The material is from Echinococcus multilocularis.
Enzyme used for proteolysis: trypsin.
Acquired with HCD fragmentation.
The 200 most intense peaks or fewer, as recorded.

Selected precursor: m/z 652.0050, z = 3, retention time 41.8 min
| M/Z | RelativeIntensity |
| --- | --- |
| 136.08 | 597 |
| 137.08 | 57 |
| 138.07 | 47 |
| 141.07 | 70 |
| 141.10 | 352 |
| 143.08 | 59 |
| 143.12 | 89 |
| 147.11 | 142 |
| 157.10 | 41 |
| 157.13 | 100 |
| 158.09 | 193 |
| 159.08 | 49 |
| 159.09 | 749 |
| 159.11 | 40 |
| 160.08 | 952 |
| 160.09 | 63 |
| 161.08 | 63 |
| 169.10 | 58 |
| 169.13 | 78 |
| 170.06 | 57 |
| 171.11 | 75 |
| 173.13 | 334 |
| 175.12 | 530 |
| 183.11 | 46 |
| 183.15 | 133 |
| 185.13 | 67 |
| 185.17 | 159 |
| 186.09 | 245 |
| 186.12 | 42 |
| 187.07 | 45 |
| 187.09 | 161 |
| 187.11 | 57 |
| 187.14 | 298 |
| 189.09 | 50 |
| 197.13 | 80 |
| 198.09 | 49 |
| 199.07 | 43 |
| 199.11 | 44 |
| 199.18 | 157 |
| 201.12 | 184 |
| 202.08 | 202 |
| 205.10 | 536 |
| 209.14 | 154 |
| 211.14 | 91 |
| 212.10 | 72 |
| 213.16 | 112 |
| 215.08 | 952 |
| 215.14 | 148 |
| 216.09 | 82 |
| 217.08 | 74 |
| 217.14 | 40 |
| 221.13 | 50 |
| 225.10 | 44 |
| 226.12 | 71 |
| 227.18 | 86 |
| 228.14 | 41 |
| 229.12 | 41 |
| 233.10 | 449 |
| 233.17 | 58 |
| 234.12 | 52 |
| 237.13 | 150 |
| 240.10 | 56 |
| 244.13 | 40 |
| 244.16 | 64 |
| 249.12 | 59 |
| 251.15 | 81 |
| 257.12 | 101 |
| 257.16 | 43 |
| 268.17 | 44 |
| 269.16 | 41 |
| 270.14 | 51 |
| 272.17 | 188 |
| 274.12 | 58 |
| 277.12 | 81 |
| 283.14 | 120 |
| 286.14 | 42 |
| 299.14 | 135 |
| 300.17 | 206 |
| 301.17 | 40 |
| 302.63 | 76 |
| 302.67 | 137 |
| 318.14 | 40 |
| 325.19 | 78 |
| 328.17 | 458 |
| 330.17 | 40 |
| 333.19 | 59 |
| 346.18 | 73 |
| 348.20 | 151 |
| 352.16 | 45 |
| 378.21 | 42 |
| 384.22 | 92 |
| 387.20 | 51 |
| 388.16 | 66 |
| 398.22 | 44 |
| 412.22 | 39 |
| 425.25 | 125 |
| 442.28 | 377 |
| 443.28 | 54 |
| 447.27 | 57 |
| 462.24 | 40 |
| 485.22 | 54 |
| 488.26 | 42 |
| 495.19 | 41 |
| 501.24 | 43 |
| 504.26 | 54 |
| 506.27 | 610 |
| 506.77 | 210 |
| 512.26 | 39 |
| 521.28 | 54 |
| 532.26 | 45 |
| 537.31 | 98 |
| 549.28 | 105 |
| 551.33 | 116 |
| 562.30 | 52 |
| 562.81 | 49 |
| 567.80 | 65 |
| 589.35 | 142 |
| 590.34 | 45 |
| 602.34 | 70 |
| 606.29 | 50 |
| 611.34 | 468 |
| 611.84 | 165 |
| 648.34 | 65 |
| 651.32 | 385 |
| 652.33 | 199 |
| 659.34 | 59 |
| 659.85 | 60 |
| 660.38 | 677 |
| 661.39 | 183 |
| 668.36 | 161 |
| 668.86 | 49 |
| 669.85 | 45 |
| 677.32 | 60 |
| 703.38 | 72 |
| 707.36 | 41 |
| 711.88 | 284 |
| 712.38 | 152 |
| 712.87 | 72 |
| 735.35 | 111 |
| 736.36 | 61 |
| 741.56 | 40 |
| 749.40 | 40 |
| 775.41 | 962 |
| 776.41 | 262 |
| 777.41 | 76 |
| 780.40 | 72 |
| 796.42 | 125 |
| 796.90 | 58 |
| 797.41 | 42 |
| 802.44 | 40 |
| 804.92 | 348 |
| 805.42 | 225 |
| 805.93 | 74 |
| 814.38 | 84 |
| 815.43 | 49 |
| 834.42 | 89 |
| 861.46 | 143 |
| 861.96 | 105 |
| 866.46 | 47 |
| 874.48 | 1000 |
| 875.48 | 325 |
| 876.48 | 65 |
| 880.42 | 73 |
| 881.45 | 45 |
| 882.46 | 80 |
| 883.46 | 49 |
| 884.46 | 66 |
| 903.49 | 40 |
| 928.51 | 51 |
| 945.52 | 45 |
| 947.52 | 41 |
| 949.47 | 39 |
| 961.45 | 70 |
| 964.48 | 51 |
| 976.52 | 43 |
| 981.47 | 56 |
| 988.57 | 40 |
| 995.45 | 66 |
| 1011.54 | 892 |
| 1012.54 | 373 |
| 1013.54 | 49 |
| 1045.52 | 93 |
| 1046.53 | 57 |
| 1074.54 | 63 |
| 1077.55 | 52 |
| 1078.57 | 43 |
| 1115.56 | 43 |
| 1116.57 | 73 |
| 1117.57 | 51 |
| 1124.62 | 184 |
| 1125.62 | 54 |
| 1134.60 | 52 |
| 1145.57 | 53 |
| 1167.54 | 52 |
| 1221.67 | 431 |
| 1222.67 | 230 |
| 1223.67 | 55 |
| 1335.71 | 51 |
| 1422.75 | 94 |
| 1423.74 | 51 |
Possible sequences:
* MTLWSNPLHVDAFPAVR (almost certain)
Modified residues: none | Calculated monoisotopic mass: 1952.9931 Da | Error: +0.0 ppm | Bonds covered: 12 of 16 | Source protein: sphinganine-1-phosphate aldolase (A0A068Y9K9) | Protein positions: 147-163 | Measured neutral mass: 1952.993 Da | Order taken from the database: M1-T2, A12-F13, P14-V16
What each peak is:
int PA-28: 141.10
int AV-28: 143.12
y1-17: 158.09
int DA-28: 159.08
imm. W: 159.09
imm. W M+1: 160.09
int PA: 169.10
int AV: 171.11
y1: 175.12
int PL-28: 183.15
int DA: 187.07
int TL-28: 187.14
int TL-18: 197.13
int SN: 202.08
a2: 205.10
int HV-28: 209.14
int PL: 211.14
int NP: 212.10
b2-18: 215.08
int TL: 215.14
b2-18 M+1: 216.09
b2: 233.10
int HV: 237.13
int LH: 251.15
y2-17: 257.16
int PAV: 268.17
int LW-28: 272.17
int WS: 274.12
int VDA: 286.14
int SNP: 299.14
int LW: 300.17
int LW M+1: 301.17
int NPL: 325.19
b3-18: 328.17
b3: 346.18
int PLH: 348.20
int HVD: 352.16
int LWS: 387.20
int WSN: 388.16
int SNPL: 412.22
y4-17: 425.25
y4: 442.28
y4 M+1: 443.28
int PLHV: 447.27
int WSNP: 485.22
int LWSN: 501.24
a4: 504.26
y9^2: 506.27
y9^2 M+1: 506.77
b4: 532.26
int PLHVD: 562.30
y10^2: 562.81
y11-18^2: 602.34
y11^2: 611.34
y11^2 M+1: 611.84
y12-17^2: 659.85
y6: 660.38
y6 M+1: 661.39
y12^2: 668.36
y12^2 M+1: 668.86
y13^2: 711.88
y13^2 M+1: 712.38
y7: 775.41
y7 M+1: 776.41
y7 M+2: 777.41
y14^2: 804.92
y14^2 M+1: 805.42
y15^2: 861.46
y15^2 M+1: 861.96
y8: 874.48
y8 M+1: 875.48
y8 M+2: 876.48
b16-18^2: 881.45
y9: 1011.54
y9 M+1: 1012.54
y9 M+2: 1013.54
y10: 1124.62
y10 M+1: 1125.62
y11: 1221.67
y11 M+1: 1222.67
y11 M+2: 1223.67
y12: 1335.71
y13: 1422.75
y13 M+1: 1423.74